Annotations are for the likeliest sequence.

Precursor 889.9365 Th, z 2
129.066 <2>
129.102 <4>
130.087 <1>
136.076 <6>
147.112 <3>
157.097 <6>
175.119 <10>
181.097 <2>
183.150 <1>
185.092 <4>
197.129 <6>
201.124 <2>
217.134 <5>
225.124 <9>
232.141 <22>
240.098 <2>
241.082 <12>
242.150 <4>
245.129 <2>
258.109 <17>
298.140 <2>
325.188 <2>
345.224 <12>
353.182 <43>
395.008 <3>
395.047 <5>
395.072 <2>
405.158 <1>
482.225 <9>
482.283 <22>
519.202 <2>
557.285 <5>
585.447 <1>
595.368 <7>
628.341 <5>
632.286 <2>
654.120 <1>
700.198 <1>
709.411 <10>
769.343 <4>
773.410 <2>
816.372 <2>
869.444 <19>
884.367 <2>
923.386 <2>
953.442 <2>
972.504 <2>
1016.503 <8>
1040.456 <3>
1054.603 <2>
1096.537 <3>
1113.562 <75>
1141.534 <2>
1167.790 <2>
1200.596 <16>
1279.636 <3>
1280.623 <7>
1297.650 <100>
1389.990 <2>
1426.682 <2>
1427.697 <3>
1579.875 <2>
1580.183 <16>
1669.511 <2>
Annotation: 157.097 internal PS-CO; 175.119 y_1; 185.092 internal PS; 197.129 a_2; 217.134 internal PF-CO; 225.124 b_2; 232.141 y_2; 240.098 internal QE-H2O; 242.150 internal LQ; 245.129 internal PF; 258.109 internal QE; 325.188 a_3; 345.224 y_3; 353.182 b_3; 405.158 internal PFC[Carbamidomethyl]; 482.225 b_4; 482.283 y_4; 519.202 internal PFC[Carbamidomethyl]N; 557.285 y_9²⁺; 595.368 y_5; 632.286 internal PFC[Carbamidomethyl]NI; 709.411 y_6; 769.343 internal PFC[Carbamidomethyl]NIH; 869.444 y_7; 1016.503 y_8; 1096.537 y_9-NH3; 1113.562 y_9; 1200.596 y_10; 1279.636 y_11-H2O; 1280.623 y_11-NH3; 1297.650 y_11; 1426.682 y_12; 1427.697 y_12 13C
Proposed sequence: [Gln->pyro-Glu]-QLQEPSPFC[Carbamidomethyl]NIHLGR
Probability correct: 99%
Modifications: cyclisation to pyroglutamate on the N-terminus and carbamidomethylation on C9
Elemental formula: C78H119N23O23S
Calculated mass: 1777.8570 Da
Matched intensity: 82%
Source protein: C2 domain-containing protein (A0A5K4F3F5)
Organism: Schistosoma mansoni
Precursor neutral mass: 1777.858 Da

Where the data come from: The sample originates from Schistosoma mansoni. Recorded for this sample: material: esophageal fragment; time: adult, 45 days after mouse infection. The peptides result from digestion with trypsin.